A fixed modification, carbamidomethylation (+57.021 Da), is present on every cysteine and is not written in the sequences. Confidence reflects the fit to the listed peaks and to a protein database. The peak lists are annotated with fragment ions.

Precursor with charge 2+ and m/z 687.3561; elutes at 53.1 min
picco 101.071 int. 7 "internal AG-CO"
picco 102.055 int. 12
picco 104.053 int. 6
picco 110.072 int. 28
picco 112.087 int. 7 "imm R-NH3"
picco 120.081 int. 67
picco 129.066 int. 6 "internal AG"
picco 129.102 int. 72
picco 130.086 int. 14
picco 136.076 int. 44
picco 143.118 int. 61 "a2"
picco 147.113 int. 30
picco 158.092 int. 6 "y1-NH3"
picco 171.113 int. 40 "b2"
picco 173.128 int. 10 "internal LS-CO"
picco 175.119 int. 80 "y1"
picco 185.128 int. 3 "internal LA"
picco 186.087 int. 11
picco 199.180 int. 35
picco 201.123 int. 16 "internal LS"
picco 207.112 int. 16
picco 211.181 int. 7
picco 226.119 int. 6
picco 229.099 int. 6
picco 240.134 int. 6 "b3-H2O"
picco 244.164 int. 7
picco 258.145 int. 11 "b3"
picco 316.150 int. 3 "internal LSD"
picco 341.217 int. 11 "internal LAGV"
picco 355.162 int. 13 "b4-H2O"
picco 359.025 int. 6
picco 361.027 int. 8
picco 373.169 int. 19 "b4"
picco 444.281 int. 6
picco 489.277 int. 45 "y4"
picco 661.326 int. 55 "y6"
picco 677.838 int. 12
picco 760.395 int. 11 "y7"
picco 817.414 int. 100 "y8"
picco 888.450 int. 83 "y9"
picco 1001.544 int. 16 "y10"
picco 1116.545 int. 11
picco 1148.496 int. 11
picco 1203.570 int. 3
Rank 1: GLSDLAGVGDNTVR
How sure: confident
Also possible: none in contention
Calculated monoisotopic mass: 1372.6947 Da
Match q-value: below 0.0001
Measured neutral mass: 1372.698 Da

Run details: This one is from Arabidopsis thaliana. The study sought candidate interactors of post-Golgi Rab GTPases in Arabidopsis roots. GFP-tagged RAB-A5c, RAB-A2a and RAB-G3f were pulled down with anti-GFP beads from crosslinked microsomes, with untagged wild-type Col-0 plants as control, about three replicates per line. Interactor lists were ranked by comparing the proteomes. Sample details: strain: Col-0; material: roots; treatment: naphthyl acetic acid; dose: 5 µM; time: 3 days after treatment (17 days growth); medium: 0.3x Murashige and Skoog, 1% sucrose, liquid; extract: anti-GFP co-immunoprecipitation of crosslinked microsomes. Protease used: trypsin. Data were collected on Q Exactive.